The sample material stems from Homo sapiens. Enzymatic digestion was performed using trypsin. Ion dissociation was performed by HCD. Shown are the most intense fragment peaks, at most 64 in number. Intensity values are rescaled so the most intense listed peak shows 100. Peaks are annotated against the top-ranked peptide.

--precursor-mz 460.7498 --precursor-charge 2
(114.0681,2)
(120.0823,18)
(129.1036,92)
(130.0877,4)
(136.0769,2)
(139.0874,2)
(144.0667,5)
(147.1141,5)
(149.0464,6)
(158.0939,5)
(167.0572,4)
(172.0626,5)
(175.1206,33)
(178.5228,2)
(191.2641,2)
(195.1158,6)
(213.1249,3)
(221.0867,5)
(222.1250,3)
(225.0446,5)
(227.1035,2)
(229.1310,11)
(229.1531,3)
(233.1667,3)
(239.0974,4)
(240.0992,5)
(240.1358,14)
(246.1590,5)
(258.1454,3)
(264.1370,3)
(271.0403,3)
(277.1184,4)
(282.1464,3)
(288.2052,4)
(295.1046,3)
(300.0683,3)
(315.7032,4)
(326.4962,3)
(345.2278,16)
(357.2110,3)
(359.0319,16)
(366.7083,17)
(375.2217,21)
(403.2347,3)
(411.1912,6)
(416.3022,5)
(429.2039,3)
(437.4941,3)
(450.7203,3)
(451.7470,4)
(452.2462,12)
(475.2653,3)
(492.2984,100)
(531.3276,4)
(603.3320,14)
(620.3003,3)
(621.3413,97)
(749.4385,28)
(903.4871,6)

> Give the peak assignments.
175.1206	y1
246.1590	y2
345.2278	y3
492.2984	y4
621.3413	y5
749.4385	y6
375.2217	y6^2+
172.0626	b1
429.2039	b3
158.0939	y1-NH3
229.1310	y2-NH3
603.3320	y5-H2O
366.7083	y6-NH3^2+
282.1464	b2-H2O
411.1912	b3-H2O
144.0667	a1
451.7470	precursor-H2O^2+
240.1358	internal KE-H2O
258.1454	internal KE
120.0823	imm. F

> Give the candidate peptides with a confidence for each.
1. (ac)-EKEFVAR 0.99

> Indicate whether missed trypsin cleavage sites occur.
Missed cleavages: 1; C-terminal to K2.